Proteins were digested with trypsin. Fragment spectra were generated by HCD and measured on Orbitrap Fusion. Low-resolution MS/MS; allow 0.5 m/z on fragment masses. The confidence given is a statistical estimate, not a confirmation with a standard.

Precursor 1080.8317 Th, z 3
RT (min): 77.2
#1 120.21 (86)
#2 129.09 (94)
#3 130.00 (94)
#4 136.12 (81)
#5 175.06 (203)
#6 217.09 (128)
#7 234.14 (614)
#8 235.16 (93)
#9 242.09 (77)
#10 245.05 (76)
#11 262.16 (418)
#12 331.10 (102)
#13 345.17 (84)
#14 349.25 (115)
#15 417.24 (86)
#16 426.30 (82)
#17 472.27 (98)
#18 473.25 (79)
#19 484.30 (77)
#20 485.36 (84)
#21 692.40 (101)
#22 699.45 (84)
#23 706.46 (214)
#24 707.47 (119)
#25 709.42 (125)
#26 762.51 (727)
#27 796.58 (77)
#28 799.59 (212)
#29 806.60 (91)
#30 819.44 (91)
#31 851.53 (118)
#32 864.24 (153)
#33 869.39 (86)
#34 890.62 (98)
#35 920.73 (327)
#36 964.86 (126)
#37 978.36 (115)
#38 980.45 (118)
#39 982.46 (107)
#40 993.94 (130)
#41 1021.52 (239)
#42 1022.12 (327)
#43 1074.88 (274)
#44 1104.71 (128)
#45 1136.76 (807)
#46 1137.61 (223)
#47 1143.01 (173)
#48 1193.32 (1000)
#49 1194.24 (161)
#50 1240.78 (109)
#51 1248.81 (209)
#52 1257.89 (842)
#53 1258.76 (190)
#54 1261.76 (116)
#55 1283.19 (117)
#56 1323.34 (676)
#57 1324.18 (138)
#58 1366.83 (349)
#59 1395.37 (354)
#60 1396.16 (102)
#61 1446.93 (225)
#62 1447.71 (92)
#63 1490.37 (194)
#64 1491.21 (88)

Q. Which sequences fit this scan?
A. NFSCGSMELDDSDLESLRQSSETPQPVLR
Probability correct: 99%

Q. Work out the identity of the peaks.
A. 1193.32 (y21++), 1257.89 (y22++), 1136.76 (y20++), 1323.34 (y23++), 234.14 (a2), 262.16 (b2), 1395.37 (y25++), 1366.83 (y24++), 920.73 (y16++), 1074.88 (prec-H2O+++), 1021.52 (y18++), 1446.93 (y26++), 799.59 (y14++), 1248.81 (y22-H2O++), 175.06 (y1), 1490.37 (y27++), 864.24 (y15++), 993.94 (y27+++), 964.86 (y26+++), 709.42 (y6), 349.25 (b3), 978.36 (y17++), 331.10 (b3-H2O), 692.40 (y6-NH3), 120.21 (F immonium), 485.36 (b9++), 484.30 (y4), 245.05 (b2-NH3)

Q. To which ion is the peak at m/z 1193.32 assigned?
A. Identity of m/z 1193.32: y21++ - the last 21 residues (LDDSDLESLRQSSETPQPVLR), charge 2+.

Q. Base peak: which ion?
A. The peak at m/z 1193.32 is y21++: the last 21 residues (LDDSDLESLRQSSETPQPVLR), charge 2+.

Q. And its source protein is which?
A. Pleckstrin homology-like domain family B member 2 (Phldb2, Q8K1N2), residues 378 to 406.